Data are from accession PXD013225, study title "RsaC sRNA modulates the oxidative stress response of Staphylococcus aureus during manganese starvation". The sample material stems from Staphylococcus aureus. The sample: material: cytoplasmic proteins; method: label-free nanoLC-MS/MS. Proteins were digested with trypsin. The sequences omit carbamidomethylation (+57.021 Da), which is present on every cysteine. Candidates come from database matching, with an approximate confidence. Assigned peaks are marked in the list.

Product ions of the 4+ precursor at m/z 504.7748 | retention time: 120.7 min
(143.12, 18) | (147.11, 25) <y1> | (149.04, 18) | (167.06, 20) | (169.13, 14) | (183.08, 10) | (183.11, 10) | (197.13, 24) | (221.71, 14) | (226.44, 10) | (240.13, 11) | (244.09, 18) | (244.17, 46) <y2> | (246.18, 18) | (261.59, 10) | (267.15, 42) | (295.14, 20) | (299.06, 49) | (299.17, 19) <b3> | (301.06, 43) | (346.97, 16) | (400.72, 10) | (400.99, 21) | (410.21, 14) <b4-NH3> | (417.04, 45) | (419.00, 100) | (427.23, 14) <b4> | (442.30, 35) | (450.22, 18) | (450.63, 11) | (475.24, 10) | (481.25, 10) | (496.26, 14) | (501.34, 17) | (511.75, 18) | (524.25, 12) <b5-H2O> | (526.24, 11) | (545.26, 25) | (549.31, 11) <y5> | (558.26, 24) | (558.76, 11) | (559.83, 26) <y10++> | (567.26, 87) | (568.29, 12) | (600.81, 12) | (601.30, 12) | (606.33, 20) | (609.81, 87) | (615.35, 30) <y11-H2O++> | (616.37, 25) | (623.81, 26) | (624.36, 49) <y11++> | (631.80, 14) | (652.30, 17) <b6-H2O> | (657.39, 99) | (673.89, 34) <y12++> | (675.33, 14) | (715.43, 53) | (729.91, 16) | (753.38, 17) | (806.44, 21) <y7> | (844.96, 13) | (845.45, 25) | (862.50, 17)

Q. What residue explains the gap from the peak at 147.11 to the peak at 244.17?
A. Measured gap 97.06 versus residue mass 97.05: a match to proline (P).

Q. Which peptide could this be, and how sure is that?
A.
* QGLQDQVEALKEKGFTPK [99%]